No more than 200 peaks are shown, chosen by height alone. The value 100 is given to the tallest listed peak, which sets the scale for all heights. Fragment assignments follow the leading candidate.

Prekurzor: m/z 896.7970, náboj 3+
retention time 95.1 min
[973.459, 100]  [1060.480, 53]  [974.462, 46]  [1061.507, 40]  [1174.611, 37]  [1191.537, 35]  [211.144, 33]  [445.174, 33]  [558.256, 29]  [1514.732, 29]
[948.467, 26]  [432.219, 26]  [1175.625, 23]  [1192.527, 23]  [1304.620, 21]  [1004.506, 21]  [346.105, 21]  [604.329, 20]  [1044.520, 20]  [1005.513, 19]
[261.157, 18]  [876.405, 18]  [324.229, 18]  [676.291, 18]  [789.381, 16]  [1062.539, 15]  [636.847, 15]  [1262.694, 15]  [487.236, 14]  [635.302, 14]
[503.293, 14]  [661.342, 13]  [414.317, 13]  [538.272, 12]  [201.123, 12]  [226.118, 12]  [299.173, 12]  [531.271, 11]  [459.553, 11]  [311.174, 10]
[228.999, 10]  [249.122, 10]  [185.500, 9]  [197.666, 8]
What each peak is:
* 201.123 = int. SL
* 211.144 = int. PL
* 226.118 = int. AGP
* 324.229 = int. ILP
* 432.219 = y3
* 487.236 = y8(2+)
* 676.291 = y5
* 789.381 = y6
* 876.405 = y7
* 948.467 = b9
* 973.459 = y8
* 974.462 = y8 isotope
* 1044.520 = b10-17
* 1060.480 = y9
* 1174.611 = b11
* 1191.537 = y10
* 1304.620 = y11
* 1514.732 = y13
ID: YGAGPLFNQILPLLMSPSLEDQER (90%)
Mass error: +2.3 ppm
Explained intensity: 55%
Bond coverage: 10 of 23
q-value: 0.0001
Precursor neutral mass: 2687.369 Da
Order not fixed by the main ion series: Y1-Q9, P12-L13, E20-D21, Q22-R24

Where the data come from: The enzyme used for digestion was trypsin. Peptide fragmentation: HCD.